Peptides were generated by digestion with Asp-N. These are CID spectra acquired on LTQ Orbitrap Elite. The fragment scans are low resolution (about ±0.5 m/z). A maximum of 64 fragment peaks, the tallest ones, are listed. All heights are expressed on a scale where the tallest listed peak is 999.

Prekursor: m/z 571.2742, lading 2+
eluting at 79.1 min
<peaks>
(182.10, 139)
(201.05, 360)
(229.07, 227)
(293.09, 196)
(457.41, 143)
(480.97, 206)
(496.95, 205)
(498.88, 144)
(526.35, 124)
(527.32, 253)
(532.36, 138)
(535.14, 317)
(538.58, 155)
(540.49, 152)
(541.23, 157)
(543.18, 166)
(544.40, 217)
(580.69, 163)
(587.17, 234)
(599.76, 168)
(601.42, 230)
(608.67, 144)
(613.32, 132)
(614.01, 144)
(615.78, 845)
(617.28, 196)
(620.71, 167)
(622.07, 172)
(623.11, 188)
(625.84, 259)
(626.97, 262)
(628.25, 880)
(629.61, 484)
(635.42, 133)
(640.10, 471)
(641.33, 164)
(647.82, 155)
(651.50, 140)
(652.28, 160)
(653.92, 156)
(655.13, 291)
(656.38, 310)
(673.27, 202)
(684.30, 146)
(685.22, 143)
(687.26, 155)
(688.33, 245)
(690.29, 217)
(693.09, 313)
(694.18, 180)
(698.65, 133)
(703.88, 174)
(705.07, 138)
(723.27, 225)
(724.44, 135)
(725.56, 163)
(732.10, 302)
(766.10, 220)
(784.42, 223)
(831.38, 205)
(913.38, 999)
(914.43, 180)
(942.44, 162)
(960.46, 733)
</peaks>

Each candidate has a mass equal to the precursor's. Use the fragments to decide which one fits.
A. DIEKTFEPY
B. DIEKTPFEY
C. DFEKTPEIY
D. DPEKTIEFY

B fits best. Counting the matched b and y ions gives 9 for A, 11 for B, 4 for C and 4 for D.

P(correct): 99%
What each peak is: y1 (182.10), a2 (201.05), b2 (229.07), y2-H2O (293.09), y7(2+) (457.41), y5 (656.38), b6 (684.30), y6 (784.42), b7 (831.38), y7 (913.38), y7 13C (914.43), b8-H2O (942.44), b8 (960.46)